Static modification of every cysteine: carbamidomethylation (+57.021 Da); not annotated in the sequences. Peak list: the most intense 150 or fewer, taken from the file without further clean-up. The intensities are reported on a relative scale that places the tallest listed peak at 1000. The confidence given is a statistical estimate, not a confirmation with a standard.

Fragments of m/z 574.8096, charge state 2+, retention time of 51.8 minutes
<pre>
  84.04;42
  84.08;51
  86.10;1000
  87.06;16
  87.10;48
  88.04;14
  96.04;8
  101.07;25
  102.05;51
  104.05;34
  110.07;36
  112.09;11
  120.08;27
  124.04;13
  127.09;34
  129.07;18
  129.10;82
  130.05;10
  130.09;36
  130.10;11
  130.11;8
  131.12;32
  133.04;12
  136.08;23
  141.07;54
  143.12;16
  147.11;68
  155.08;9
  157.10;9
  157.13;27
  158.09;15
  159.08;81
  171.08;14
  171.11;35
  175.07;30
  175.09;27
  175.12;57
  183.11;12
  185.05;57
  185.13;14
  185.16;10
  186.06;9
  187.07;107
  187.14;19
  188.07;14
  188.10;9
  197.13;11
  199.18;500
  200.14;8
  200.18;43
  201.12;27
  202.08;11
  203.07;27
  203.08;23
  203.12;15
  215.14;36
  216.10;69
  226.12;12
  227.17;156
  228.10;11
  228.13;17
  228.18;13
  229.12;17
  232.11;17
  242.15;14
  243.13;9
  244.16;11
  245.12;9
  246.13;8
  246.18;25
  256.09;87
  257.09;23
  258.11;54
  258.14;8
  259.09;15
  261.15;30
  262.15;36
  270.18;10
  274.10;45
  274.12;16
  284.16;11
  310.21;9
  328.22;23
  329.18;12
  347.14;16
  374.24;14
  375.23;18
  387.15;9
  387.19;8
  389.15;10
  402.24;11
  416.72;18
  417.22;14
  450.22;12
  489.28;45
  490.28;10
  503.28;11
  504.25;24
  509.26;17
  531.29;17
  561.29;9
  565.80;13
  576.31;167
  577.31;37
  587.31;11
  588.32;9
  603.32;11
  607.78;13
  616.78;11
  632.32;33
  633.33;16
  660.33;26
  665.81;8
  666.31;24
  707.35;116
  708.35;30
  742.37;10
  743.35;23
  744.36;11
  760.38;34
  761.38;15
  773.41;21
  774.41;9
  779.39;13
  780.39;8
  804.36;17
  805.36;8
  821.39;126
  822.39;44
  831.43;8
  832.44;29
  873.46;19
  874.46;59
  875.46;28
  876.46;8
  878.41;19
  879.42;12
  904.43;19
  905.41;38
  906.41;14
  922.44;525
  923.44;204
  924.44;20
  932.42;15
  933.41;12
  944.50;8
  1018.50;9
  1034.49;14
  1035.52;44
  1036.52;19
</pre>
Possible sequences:
- IITNMSNLSR: secure, 99%
Mods: none
Calculated mass: 1147.6019 Da
Precursor mass error: +2.4 ppm
Explained intensity: 59%
Bond coverage: 8 of 9
Observed mass: 1147.605 Da
Fragment assignments: y1 175.12 | y2 262.15 | y3 375.23 | y4 489.28 | y6 707.35 | y7 821.39 | y8 922.44 | y9 1035.52 | b2 227.17 | b3 328.22 | b6 660.33 | y1-NH3 158.09 | y2-NH3 245.12 | y7-NH3 804.36 | y8-H2O 904.43 | y8-NH3 905.41 | y9-NH3 1018.50 | y9-H2O++ 509.26 | b3-H2O 310.21 | a2 199.18 | parent-H2O++ 565.80 | internal LS-H2O 183.11 | internal IT-CO 187.14 | internal TN-CO 188.10 | internal IT-H2O 197.13 | internal NL-CO 200.14 | internal LS 201.12 | internal SN 202.08 | internal IT 215.14 | internal TN 216.10 | internal NL 228.13 | internal ITN 329.18 | internal TNM 347.14 | imm(L/I) 86.10 | imm(N) 87.06 | imm(M) 104.05 | imm(R-NH3) 112.09 | imm(L/I) 13C 87.10 | a2 13C 200.18 | b2 13C 228.18 | y4 13C 490.28 | y6 13C 708.35 | y7-NH3 13C 805.36 | y7 13C 822.39 | y8-NH3 13C 906.41 | y8 13C 923.44 | y8 13C2 924.44 | y9 13C 1036.52
Apparently also in the isolation window: GEAMVEEGHFAGEEVK (3+), giving y1 147.11 | b2 187.07 | y2 246.18 | b3 258.11 | b4 389.15 | y5 561.29 | y6 632.32 | y7 779.39

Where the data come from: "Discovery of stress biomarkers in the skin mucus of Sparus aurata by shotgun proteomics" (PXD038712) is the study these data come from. organism=Sparus aurata. Sample conditions: material: skin mucus; treatment: repeated net-handling. Digest: trypsin. Spectra from Q Exactive.